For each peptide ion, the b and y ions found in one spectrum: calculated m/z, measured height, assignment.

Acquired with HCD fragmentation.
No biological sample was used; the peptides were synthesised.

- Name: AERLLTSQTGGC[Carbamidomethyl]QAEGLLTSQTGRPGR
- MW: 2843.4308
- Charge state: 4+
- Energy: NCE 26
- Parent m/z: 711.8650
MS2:
- 175.1190 (0.02) = y1+;
- 201.0870 (0.02) = b2+;
- 292.1818 (0.01) = b5++;
- 322.1854 (0.01) = y6++;
- 329.1932 (0.04) = y3+;
- 342.7056 (0.03) = b6++;
- 357.1881 (0.05) = b3+;
- 386.2146 (0.02) = y7++;
- 386.2216 (0.02) = b7++;
- 429.7307 (0.03) = y8++;
- 450.2509 (0.06) = b8++;
- 470.2722 (0.06) = b4+;
- 480.2545 (0.12) = y9++;
- 500.7747 (0.13) = b9++;
- 524.2814 (0.02) = y15+++;
- 529.2855 (0.02) = b10++;
- 536.7965 (0.19) = y10++;
- 557.7962 (0.06) = b11++;
- 577.6249 (0.11) = y16+++;
- 583.3562 (0.28) = b5+;
- 593.3386 (0.09) = y11++;
- 596.6321 (0.01) = y17+++;
- 615.6392 (0.04) = y18+++;
- 621.8493 (0.76) = y12++;
- 637.8115 (0.05) = b12++;
- 643.3634 (0.01) = y6+;
- 649.3218 (0.16) = y19+++;
- 684.4039 (0.28) = b6+;
- 686.3706 (0.78) = y13++;
- 692.0080 (0.01) = y20+++;
- 701.8408 (0.03) = b13++;
- 721.0187 (0.01) = y21+++;
- 721.8892 (1.00) = y14++;
- 737.3594 (0.07) = b14++;
- 754.7012 (0.01) = y22+++;
- 771.4220 (0.17) = y7+;
- 771.4359 (0.17) = b7+;
- 785.9185 (0.55) = y15++;
- 792.3959 (0.01) = y23+++;
- 801.8807 (0.02) = b15++;
- 830.3914 (0.01) = b16++;
- 839.4222 (0.01) = b24+++;
- 865.9338 (0.22) = y16++;
- 882.1243 (0.01) = y25+++;
- 886.9334 (0.02) = b17++;
- 894.4445 (0.36) = y17++;
- 899.4945 (0.27) = b8+;
- 922.9552 (0.73) = y18++;
- 943.4755 (0.01) = b18++;
- 973.4791 (0.49) = y19++;
- 1000.5422 (0.13) = b9+;
- 1037.5083 (0.03) = y20++;
- 1037.5153 (0.03) = b20++;
- 1057.5636 (0.07) = b10+;
- 1081.0244 (0.01) = y21++;
- 1114.5851 (0.09) = b11+;
- 1274.6157 (0.03) = b12+;
- 1402.6743 (0.01) = b13+
END

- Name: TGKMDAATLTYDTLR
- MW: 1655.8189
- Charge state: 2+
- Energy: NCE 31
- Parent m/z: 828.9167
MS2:
- 159.0764 (0.02) = b2+;
- 175.1190 (0.17) = y1+;
- 287.1714 (0.33) = b3+;
- 288.2030 (0.02) = y2+;
- 389.2507 (0.40) = y3+;
- 418.2119 (0.57) = b4+;
- 504.2776 (0.10) = y4+;
- 533.2388 (0.36) = b5+;
- 577.2816 (0.03) = b11++;
- 604.2759 (0.30) = b6+;
- 667.3409 (0.19) = y5+;
- 675.3130 (0.24) = b7+;
- 685.8347 (0.03) = y12++;
- 749.8821 (0.32) = y13++;
- 768.3887 (0.43) = y6+;
- 776.3607 (0.08) = b8+;
- 778.3929 (0.12) = y14++;
- 881.4727 (0.40) = y7+;
- 889.4448 (0.06) = b9+;
- 982.5204 (0.93) = y8+;
- 990.4924 (0.03) = b10+;
- 1053.5575 (0.92) = y9+;
- 1124.5946 (0.77) = y10+;
- 1239.6216 (1.00) = y11+;
- 1370.6620 (0.82) = y12+
END

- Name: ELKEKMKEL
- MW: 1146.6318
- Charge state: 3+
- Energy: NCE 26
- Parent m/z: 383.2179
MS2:
- 132.1019 (0.29) = y1+;
- 243.1339 (0.10) = b2+;
- 261.1445 (0.03) = y2+;
- 380.2071 (0.05) = b6++;
- 389.2395 (0.10) = y3+;
- 444.2546 (0.07) = b7++;
- 453.2599 (0.23) = y7++;
- 500.2715 (0.21) = b4+;
- 508.7759 (1.00) = b8++;
- 520.2800 (0.13) = y4+;
- 648.3749 (0.03) = y5+;
- 777.4175 (0.05) = y6+
END